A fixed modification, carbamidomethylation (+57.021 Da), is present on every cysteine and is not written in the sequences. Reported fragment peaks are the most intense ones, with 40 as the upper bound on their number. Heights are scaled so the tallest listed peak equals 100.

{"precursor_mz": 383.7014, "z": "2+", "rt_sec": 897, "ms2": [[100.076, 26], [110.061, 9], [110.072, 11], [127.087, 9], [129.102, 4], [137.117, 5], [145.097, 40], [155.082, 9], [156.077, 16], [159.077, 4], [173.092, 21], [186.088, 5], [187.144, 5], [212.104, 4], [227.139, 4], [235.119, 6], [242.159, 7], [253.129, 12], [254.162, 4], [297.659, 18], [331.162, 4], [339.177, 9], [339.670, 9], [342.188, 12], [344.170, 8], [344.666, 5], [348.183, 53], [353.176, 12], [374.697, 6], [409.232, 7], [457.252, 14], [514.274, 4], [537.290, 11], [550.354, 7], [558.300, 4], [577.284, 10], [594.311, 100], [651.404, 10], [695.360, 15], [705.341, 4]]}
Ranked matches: {"ATGQRPH": "99%"}
PTMs: none
Monoisotopic mass: 765.3882 Da
Precursor error: +0.1 ppm
Cleavages seen: 6 of 6
From protein: Tryptophan--tRNA ligase, cytoplasmic (WARS1, P23381)
Protein positions: 123-129
Organism: Homo sapiens
Peak labels: y1 = 156.077; y2 = 253.129; y3 = 409.232; y4 = 537.290; y5 = 594.311; y5^2 = 297.659; y6 = 695.360; y6^2 = 348.183; b2 = 173.092; b5 = 514.274; y2-H2O = 235.119; y5-NH3 = 577.284; y6-H2O^2 = 339.177; y6-NH3^2 = 339.670; b2-H2O = 155.082; b3-H2O = 212.104; a2 = 145.097; p-H2O^2 = 374.697; TG internal = 159.077; GQ internal = 186.088; RP internal = 254.162; GQR internal = 342.188; imm(H) = 110.072

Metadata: The sample derives from Homo sapiens. The sample: material: formalin-fixed paraffin-embedded tumor tissue; clinical group: diffuse large B-cell lymphoma; mixed: patient tumor and super-SILAC cell line standard; extract: tryptic peptides, strong anion exchange fractionation. Fragmented using HCD.